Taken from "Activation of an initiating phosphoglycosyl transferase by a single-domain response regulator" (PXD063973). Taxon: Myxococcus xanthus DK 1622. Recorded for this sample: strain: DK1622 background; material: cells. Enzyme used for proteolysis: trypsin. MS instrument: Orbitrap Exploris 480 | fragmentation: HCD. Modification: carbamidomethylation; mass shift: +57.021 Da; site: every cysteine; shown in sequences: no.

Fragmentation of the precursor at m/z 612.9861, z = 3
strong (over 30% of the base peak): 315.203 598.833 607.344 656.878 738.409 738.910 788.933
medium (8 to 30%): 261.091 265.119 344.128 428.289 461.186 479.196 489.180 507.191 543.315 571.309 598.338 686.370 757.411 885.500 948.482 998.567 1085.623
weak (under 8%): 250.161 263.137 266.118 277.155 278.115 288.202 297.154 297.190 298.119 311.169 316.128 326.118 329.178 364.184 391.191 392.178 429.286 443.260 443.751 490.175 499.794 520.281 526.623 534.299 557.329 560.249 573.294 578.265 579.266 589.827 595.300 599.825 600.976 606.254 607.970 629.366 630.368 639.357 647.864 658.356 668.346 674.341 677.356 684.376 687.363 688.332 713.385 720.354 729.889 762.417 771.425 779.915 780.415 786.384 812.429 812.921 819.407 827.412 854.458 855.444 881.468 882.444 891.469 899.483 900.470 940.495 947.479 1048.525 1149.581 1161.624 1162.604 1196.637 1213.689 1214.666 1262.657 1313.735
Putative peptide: EMTYVQSLKAEEIPAK
Confidence in the match: near certain
Mods: none
Monoisotopic mass: 1835.9339 Da
Error: +1.4 ppm
Matched intensity: 68%
Cleavages seen: 13 of 15
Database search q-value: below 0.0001
Order not fixed by the main ion series: P14-K16
Peak identities: [(315.20, "y3"), (428.29, "y4"), (557.33, "y5"), (686.37, "y6"), (757.41, "y7"), (885.50, "y8"), (443.26, "y8++"), (499.79, "y9++"), (1085.62, "y10"), (543.32, "y10++"), (1213.69, "y11"), (607.34, "y11++"), (656.88, "y12++"), (738.41, "y13++"), (788.93, "y14++"), (854.46, "y15++"), (261.09, "b2"), (297.19, "y3-H2O"), (598.34, "y11-H2O++"), (598.83, "y11-NH3++"), (780.42, "y14-NH3++"), (344.13, "b3-H2O"), (507.19, "b4-H2O"), (606.25, "b5-H2O"), (265.12, "int. TY"), (738.91, "y13++ M+1")]